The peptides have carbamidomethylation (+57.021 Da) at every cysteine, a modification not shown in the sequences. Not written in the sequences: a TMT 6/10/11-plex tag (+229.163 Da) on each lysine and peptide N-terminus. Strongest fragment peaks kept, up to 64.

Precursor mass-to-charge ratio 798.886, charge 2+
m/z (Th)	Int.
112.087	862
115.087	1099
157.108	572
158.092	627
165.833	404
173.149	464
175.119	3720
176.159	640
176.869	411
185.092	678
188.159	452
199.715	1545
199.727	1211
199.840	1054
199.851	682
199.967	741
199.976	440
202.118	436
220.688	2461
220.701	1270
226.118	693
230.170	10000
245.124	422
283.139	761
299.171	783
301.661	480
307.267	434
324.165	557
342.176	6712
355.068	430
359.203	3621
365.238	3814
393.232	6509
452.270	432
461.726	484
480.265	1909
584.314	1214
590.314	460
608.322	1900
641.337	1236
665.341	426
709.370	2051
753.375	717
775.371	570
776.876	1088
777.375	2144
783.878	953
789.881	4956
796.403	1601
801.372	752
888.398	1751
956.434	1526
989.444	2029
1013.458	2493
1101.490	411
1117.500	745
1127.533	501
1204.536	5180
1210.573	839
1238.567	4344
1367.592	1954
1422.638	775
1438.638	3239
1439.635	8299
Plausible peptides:
1. YSQTSCGPQPSR (99%)
Cleavages seen: 9 of 11
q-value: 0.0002
Species: Oceanidesulfovibrio marinus
Fragment ions: 175.119 [y1] | 359.203 [y3] | 584.314 [y5] | 641.337 [y6] | 801.372 [y7] | 888.398 [y8] | 989.444 [y9] | 1117.500 [y10] | 1204.536 [y11] | 393.232 [b1] | 480.265 [b2] | 608.322 [b3] | 709.370 [b4] | 796.403 [b5] | 956.434 [b6] | 1013.458 [b7] | 1238.567 [b9] | 1422.638 [b11] | 157.108 [y1-H2O] | 158.092 [y1-NH3] | 245.124 [y2-NH3] | 342.176 [y3-NH3] | 590.314 [b3-H2O] | 365.238 [a1] | 452.270 [a2] | 1210.573 [a9] | 789.881 [precursor-H2O²⁺] | 185.092 [int PS] | 226.118 [int PQ] | 283.139 [int GPQ] | 112.087 [imm. R-NH3] | 230.170 [cleaved tag]

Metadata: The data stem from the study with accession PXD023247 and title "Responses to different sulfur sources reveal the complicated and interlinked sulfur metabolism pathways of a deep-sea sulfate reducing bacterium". Source species: Oceanidesulfovibrio marinus. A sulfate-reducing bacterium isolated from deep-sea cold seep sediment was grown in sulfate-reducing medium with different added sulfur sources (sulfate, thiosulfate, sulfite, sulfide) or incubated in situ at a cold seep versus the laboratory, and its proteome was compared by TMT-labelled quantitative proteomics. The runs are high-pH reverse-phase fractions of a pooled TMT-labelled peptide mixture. Recorded for this sample: run type: fraction series; strain: CS1; material: cells. The sample was digested using trypsin. Spectra were recorded on Q Exactive Plus using HCD fragmentation.